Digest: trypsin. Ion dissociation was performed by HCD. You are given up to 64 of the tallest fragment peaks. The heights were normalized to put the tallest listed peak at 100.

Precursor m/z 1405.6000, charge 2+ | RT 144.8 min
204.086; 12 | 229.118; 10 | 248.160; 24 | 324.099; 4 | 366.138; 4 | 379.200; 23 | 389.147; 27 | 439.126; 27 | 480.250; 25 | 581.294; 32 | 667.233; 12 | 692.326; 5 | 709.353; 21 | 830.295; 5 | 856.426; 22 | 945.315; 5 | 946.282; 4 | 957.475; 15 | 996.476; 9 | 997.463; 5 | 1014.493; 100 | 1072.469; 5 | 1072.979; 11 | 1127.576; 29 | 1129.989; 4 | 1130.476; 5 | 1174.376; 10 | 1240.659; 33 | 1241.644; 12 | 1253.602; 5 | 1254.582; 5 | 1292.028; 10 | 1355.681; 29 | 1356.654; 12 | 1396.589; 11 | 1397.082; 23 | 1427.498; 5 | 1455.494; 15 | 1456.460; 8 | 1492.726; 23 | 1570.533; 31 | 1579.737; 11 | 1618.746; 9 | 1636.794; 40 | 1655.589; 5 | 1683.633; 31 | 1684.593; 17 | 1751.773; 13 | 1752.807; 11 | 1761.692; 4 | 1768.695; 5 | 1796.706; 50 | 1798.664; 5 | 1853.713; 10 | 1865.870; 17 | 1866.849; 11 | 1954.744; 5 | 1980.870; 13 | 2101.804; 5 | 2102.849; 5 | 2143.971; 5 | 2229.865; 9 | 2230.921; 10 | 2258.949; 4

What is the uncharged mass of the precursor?
Using (m/z − 1.00728) × 2, the mass is 2809.185 Da.

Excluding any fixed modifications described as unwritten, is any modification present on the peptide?
Yes, it has carbamidomethylation on C3.

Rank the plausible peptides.
VEC(+57.02)YDYDNDGSHDLIGTFQTTMTK (0.99)

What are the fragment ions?
229.118 [b2], 248.160 [y2], 324.099 [internal-C(+57.02)Y], 379.200 [y3], 389.147 [b3], 439.126 [internal-C(+57.02)YD], 480.250 [y4], 581.294 [y5], 667.233 [b5], 692.326 [y6-NH3], 709.353 [y6], 830.295 [b6], 856.426 [y7], 945.315 [b7], 957.475 [y8], 996.476 [y9-H2O], 997.463 [y9-NH3], 1014.493 [y9], 1072.469 [y19 2+], 1072.979 [y19 2+ iso1], 1127.576 [y10], 1129.989 [y20 2+], 1174.376 [b9], 1240.659 [y11], 1355.681 [y12], 1396.589 [precursor-H2O 2+], 1397.082 [precursor-NH3 2+], 1455.494 [b12], 1492.726 [y13], 1570.533 [b13], 1636.794 [y15], 1683.633 [b14], 1768.695 [a15], 1796.706 [b15], 1853.713 [b16], 1865.870 [y17], 1954.744 [b17], 1980.870 [y18], 2101.804 [b18], 2143.971 [y19], 2229.865 [b19], 2258.949 [y20]

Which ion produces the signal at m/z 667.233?
m/z 667.233 is b5: the first 5 residues (VECYD), charge 1+.